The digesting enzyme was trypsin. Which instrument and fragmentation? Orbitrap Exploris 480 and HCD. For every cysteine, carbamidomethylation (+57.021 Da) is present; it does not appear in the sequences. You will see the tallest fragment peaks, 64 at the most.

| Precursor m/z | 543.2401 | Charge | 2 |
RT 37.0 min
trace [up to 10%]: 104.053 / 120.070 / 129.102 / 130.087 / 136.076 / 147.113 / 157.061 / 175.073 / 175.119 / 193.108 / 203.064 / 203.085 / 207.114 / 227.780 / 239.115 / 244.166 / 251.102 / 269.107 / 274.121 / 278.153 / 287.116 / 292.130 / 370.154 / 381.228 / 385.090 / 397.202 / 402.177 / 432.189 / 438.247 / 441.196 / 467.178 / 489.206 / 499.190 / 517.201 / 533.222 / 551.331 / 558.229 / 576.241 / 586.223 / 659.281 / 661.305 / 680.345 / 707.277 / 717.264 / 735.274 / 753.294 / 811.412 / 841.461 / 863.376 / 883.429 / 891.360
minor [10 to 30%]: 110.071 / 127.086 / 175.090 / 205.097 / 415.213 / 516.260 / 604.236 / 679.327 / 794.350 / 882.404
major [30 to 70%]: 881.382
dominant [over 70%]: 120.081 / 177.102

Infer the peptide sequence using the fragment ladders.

The precursor at m/z 543.2401 with charge 2+ has a neutral mass of 1084.466 Da.

y series | from C-terminus | start H2O + H+ (19.018):
y1 147.113: +128.095 = K
y2 278.153: +131.040 = M
y3 415.213: +137.060 = H
y4 516.260: +101.047 = T
y5 679.327: +163.067 = Y
y6 794.350: +115.023 = D
y7 881.382: +87.032 = S
Last y ion to MH+: 204.09 = possibly F + G (order not shown)

Here is the b series, read from the N-terminus and starting from a proton (1.007):
b2 205.097: +204.090 = possibly F + G (order not shown)
b3 292.130: +87.033 = S

So far the sequence reads [204.090]SDYTHMK, with masses in place of the unread parts.

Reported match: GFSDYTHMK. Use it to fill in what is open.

GF weighs 204.090, for the gap of 204.090.
The peptide's calculated mass is 1084.465 Da.

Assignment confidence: 0.99
Fragment assignments:
- y(1), 147.113
- y(2), 278.153
- y(3), 415.213
- y(4), 516.260
- y(5), 679.327
- y(6), 794.350
- y(7), 881.382
- y(7)^2, 441.196
- b(2), 205.097
- b(3), 292.130
- y(1)-H2O, 129.102
- y(1)-NH3, 130.087
- y(3)-H2O, 397.202
- y(7)-H2O, 863.376
- y(7)-H2O^2, 432.189
- b(3)-H2O, 274.121
- a(2), 177.102
- int(SD-CO), 175.073
- int(SD), 203.064
- int(TH), 239.115
- int(HM), 269.107
- int(THM), 370.154
- int(YTH), 402.177
- int(SDYT), 467.178
- int(DYTH), 517.201
- int(YTHM), 533.222
- imm. M, 104.053
- imm. H, 110.071
- imm. F, 120.081
- imm. Y, 136.076